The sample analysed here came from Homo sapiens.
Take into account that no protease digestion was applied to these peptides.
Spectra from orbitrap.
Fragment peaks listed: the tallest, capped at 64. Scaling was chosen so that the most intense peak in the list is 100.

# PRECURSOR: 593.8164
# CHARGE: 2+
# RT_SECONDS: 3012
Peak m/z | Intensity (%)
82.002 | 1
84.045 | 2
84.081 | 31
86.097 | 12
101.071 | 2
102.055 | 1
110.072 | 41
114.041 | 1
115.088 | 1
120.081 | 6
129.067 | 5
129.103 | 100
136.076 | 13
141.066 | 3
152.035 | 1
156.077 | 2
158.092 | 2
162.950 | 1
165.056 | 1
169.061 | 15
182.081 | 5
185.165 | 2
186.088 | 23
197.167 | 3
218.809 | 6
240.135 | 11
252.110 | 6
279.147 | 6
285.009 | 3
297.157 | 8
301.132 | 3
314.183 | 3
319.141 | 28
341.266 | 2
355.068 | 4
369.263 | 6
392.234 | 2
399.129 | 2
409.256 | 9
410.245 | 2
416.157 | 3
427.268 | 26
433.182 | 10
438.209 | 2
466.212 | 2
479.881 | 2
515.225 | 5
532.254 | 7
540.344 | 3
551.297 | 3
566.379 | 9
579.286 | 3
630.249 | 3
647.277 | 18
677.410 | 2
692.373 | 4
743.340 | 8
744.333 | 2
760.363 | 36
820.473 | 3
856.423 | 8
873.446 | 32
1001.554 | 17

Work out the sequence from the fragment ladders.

A precursor at m/z 593.8164 with charge 2+ means a neutral mass of 1185.618 Da.

y ladder from the C-terminus, baseline water + proton = 19.018:
y1 182.081: +163.063 = Y
y2 319.141: +137.060 = H
y3 433.182: +114.041 = N
y4 532.254: +99.072 = V
y5 647.277: +115.023 = D
y6 760.363: +113.086 = L/I
y7 873.446: +113.083 = L/I
y8 1001.554: +128.108 = K
From the final y ion to the whole peptide (MH+): 185.07 = possibly A + N, or G + Q (order not shown)

Start at 1.007 (a proton) and follow the b series from the N-terminus:
b2 186.088: +185.081 = possibly A + N, or G + Q (order not shown)
b3 314.183: +128.095 = K
b4 427.268: +113.085 = L/I
b5 540.344: +113.076 = L/I

These steps get as far as [185.081 Da]KLLDVNHY, leaving the gaps open. Read L as L or I.

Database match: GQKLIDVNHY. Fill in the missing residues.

The gap of 185.081 is GQ, calculated 185.080.
Its calculated mass is 1185.614 Da, and the precursor gives 1185.618.

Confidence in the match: 0.99
Peak identities: [(84.045, "imm. Q-NH3"), (84.081, "imm. K-NH3"), (86.097, "imm. L/I"), (101.071, "imm. Q"), (110.072, "imm. H"), (136.076, "imm. Y"), (158.092, "a(2)"), (169.061, "b(2)-NH3"), (182.081, "y(1)"), (186.088, "b(2)"), (252.110, "NH internal"), (297.157, "b(3)-NH3"), (301.132, "y(2)-H2O"), (314.183, "b(3)"), (319.141, "y(2)"), (409.256, "b(4)-H2O"), (410.245, "b(4)-NH3"), (416.157, "y(3)-NH3"), (427.268, "b(4)"), (433.182, "y(3)"), (515.225, "y(4)-NH3"), (532.254, "y(4)"), (540.344, "b(5)"), (630.249, "y(5)-NH3"), (647.277, "y(5)"), (743.340, "y(6)-NH3"), (760.363, "y(6)"), (856.423, "y(7)-NH3"), (873.446, "y(7)"), (1001.554, "y(8)")]